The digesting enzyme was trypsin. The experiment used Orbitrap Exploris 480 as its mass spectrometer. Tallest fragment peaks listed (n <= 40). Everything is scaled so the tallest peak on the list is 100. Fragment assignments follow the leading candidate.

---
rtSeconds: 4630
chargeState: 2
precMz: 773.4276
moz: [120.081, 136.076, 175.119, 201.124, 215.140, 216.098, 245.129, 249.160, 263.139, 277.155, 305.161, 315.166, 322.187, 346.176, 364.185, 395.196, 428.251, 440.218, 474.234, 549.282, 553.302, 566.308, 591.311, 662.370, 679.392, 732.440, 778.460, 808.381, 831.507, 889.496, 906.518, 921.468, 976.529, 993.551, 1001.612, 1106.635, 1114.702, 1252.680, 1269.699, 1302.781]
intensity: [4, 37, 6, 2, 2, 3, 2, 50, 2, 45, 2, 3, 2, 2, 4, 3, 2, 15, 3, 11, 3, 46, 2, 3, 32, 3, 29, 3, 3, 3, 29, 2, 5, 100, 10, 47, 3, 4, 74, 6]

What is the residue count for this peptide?
Residues: 12.

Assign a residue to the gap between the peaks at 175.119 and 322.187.
The distance between the peaks is 147.068, which fits the residue mass of phenylalanine (F), 147.068.

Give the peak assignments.
175.12 is y1 +R; 322.19 is y2 +F; 566.31 is y4 +PF; 679.39 is y5 +L; 778.46 is y6 +V; 906.52 is y7 +Q; 993.55 is y8 +S; 1106.64 is y9 +L; 1269.70 is y10 +Y; 277.16 is b2 +YI; 440.22 is b3 +Y; 553.30 is b4 +L; 305.16 is y2-NH3; 549.28 is y4-NH3; 662.37 is y5-NH3; 889.50 is y7-NH3; 976.53 is y8-NH3; 1252.68 is y10-NH3; 249.16 is a2; 201.12 is internal LS; 216.10 is internal SQ; 245.13 is internal PF; 315.17 is internal SQV; 346.18 is internal YLS-H2O; 364.19 is internal YLS; 428.25 is internal LSQV; 120.08 is imm. F; 136.08 is imm. Y

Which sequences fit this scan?
YIYLSQVLPFFR 99%

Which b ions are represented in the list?
b2, b3 and b4.